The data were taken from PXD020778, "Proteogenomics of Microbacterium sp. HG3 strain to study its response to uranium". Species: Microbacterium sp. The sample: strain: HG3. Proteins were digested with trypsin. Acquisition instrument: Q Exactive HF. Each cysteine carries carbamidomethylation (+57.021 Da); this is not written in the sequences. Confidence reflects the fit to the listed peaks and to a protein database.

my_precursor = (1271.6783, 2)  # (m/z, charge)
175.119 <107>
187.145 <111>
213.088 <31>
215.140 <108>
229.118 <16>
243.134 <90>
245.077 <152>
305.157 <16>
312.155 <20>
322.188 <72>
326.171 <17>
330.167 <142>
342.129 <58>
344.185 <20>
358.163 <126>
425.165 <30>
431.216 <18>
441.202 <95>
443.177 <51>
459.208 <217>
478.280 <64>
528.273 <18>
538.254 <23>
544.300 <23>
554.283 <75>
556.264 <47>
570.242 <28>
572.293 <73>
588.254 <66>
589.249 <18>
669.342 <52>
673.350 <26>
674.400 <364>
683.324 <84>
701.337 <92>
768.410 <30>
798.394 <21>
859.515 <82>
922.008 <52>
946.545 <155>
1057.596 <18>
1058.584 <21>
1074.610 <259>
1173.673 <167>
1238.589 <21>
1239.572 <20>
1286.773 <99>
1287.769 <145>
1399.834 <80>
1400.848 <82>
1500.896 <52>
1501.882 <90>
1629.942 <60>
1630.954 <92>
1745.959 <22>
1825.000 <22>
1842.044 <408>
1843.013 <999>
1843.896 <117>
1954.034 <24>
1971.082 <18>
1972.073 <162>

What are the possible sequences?
TLDELEPDETLLVQSGKPVGVFR 0.99

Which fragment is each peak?
y1 175.119
a2 187.145
int(PD) 213.088
b2 215.140
int(LD) 229.118
int(EL) 243.134
int(DE) 245.077
y2-NH3 305.157
b3-H2O 312.155
y2 322.188
int(ETL-H2O) 326.171
b3 330.167
int(EPD) 342.129
int(ETL) 344.185
int(LDE) 358.163
a4 431.216
b4-H2O 441.202
int(PDET) 443.177
b4 459.208
y4 478.280
a5 544.300
b5-H2O 554.283
int(PDETL) 556.264
b5 572.293
int(PDETLL) 669.342
y6 674.400
b6-H2O 683.324
b6 701.337
b7 798.394
y8 859.515
y9 946.545
y10-NH3 1057.596
y10 1074.610
y11 1173.673
b11-H2O 1238.589
y12 1286.773
y12 13C 1287.769
y13 1399.834
y13 13C 1400.848
y14 1500.896
y15 1629.942
y15 13C 1630.954
y17-NH3 1825.000
y17 1842.044
y18-NH3 1954.034
y18 1971.082